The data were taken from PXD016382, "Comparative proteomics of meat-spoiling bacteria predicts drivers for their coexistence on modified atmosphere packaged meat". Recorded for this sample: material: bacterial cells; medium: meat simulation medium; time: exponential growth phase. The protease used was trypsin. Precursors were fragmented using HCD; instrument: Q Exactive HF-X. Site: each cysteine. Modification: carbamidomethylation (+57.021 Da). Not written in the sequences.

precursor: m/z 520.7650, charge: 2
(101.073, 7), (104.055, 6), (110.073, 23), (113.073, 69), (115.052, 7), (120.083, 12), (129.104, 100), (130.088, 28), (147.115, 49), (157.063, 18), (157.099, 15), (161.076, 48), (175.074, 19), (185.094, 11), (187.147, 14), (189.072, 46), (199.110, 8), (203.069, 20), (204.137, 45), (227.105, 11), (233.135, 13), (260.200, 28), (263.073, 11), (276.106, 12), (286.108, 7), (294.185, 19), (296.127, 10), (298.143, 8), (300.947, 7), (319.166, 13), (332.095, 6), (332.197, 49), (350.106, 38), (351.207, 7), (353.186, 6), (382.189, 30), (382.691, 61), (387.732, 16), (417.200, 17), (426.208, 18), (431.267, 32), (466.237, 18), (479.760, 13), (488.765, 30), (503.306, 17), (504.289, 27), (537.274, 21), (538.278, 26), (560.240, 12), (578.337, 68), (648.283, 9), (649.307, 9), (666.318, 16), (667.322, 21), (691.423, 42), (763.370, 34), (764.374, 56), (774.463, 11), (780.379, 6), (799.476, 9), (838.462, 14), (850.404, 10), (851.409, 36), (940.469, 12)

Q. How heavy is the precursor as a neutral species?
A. The neutral mass is 1039.515 Da, from (m/z − 1.00728) × 2.

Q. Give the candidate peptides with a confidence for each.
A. SDM[Oxidation]IFVGQK
Reliability: confident
Lower-ranked matches: none in contention

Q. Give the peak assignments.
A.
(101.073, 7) [immonium Q], (104.055, 6) [immonium M], (110.073, 23) [?], (113.073, 69) [?], (115.052, 7) [?], (120.083, 12) [immonium F], (129.104, 100) [y1-H2O], (130.088, 28) [y1-NH3], (147.115, 49) [y1], (157.063, 18) [?], (157.099, 15) [?], (161.076, 48) [?], (175.074, 19) [a2], (185.094, 11) [?], (187.147, 14) [?], (189.072, 46) [?], (199.110, 8) [?], (203.069, 20) [b2], (204.137, 45) [?], (227.105, 11) [?], (233.135, 13) [?], (260.200, 28) [?], (263.073, 11) [?], (276.106, 12) [?], (286.108, 7) [b3-CH4SO], (294.185, 19) [?], (296.127, 10) [?], (298.143, 8) [?], (300.947, 7) [?], (319.166, 13) [?], (332.095, 6) [b3-H2O], (332.197, 49) [y3], (350.106, 38) [b3], (351.207, 7) [?], (353.186, 6) [?], (382.189, 30) [?], (382.691, 61) [?], (387.732, 16) [?], (417.200, 17) [?], (426.208, 18) [?], (431.267, 32) [y4], (466.237, 18) [?], (479.760, 13) [?], (488.765, 30) [prec-CH4SO 2+], (503.306, 17) [?], (504.289, 27) [?], (537.274, 21) [?], (538.278, 26) [?], (560.240, 12) [?], (578.337, 68) [y5], (648.283, 9) [?], (649.307, 9) [?], (666.318, 16) [?], (667.322, 21) [?], (691.423, 42) [y6], (763.370, 34) [?], (764.374, 56) [?], (774.463, 11) [y7-CH4SO], (780.379, 6) [?], (799.476, 9) [?], (838.462, 14) [y7], (850.404, 10) [?], (851.409, 36) [?], (940.469, 12) [?]
Probably mixed in: GMSPEAFDGK, 2+, precursor 519.74. Ions: b2 189.072, y2 204.137, b3 276.106, y3 319.166, y4 466.237, y5 537.274, y6 666.318, y7 763.370, y8 850.404